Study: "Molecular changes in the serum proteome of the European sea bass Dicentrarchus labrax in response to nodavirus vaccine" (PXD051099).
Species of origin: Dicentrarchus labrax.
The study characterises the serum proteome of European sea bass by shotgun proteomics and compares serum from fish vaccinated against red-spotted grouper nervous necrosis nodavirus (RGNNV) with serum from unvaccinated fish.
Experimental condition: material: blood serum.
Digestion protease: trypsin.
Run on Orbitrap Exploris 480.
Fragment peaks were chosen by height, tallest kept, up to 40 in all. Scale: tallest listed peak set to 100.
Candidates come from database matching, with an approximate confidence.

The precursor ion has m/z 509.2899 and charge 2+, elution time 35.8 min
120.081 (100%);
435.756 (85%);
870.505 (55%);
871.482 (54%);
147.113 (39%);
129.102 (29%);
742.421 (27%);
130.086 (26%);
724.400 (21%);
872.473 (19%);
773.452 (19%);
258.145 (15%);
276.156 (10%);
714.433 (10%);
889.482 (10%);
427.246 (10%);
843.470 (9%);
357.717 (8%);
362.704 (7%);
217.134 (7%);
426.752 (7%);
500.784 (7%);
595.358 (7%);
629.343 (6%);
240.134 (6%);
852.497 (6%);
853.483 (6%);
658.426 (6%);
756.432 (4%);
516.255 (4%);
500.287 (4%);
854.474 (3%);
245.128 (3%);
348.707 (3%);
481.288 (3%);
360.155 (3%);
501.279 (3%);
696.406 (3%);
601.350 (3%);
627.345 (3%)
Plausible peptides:
  FPDRLLEK: near certain
Modifications: none
Calculated monoisotopic mass: 1016.5655 Da
Precursor error: -0.2 ppm
Bond coverage: 7 of 7
Order not fixed by the main ion series: none
Annotated peaks:
m/z 120.081: F immonium
m/z 129.102: y1-H2O
m/z 130.086: y1-NH3
m/z 147.113: y1
m/z 217.134: a2
m/z 245.128: b2
m/z 258.145: y2-H2O
m/z 276.156: y2
m/z 360.155: b3
m/z 426.752: y7-H2O^2+
m/z 427.246: y7-NH3^2+
m/z 435.756: y7^2+
m/z 500.287: p-H2O^2+
m/z 516.255: b4
m/z 595.358: internal-PDRLL
m/z 601.350: a5
m/z 629.343: b5
m/z 658.426: y5
m/z 714.433: a6
m/z 724.400: internal-PDRLLE
m/z 742.421: b6
m/z 756.432: y6-NH3
m/z 773.452: y6
m/z 852.497: y7-H2O
m/z 853.483: y7-NH3
m/z 870.505: y7